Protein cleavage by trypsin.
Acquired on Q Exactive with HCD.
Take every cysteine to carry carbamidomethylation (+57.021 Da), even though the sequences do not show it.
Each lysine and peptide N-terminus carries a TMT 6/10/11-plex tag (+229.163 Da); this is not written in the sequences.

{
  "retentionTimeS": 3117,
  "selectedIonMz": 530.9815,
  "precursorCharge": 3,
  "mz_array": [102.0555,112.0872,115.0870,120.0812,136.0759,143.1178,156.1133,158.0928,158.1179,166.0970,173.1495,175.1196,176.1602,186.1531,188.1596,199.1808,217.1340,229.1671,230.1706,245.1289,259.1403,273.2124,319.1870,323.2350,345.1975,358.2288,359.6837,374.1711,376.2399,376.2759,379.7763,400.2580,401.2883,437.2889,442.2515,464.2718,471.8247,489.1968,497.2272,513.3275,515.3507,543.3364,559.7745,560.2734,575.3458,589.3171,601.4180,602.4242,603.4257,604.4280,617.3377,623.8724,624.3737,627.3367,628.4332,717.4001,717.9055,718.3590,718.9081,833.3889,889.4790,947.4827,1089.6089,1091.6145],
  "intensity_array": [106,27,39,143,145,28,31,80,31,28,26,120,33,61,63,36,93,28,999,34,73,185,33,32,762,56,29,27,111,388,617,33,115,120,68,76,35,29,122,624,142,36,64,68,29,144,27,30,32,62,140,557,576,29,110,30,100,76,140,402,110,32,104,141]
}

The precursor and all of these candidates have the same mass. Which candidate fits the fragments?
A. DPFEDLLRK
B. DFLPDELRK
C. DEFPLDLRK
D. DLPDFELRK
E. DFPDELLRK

Answer: A
b and y ions with a match: 11 for A, 4 for B, 6 for C, 4 for D and 7 for E.

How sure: 0.99
Marked peaks: 102.0555 imm E, 112.0872 imm R-NH3, 120.0812 imm F, 217.1340 PF-CO internal, 230.1706 whole tag, 245.1289 PF internal, 323.2350 y3 2+, 345.1975 b1, 374.1711 PFE internal, 376.2759 y1, 379.7763 y4 2+, 437.2889 y5 2+, 442.2515 b2, 489.1968 PFED internal, 515.3507 y2-NH3, 575.3458 y7 2+, 589.3171 b3, 623.8724 y8 2+, 624.3737 y8 2+ iso1, 628.4332 y3-NH3, 718.3590 b4, 833.3889 b5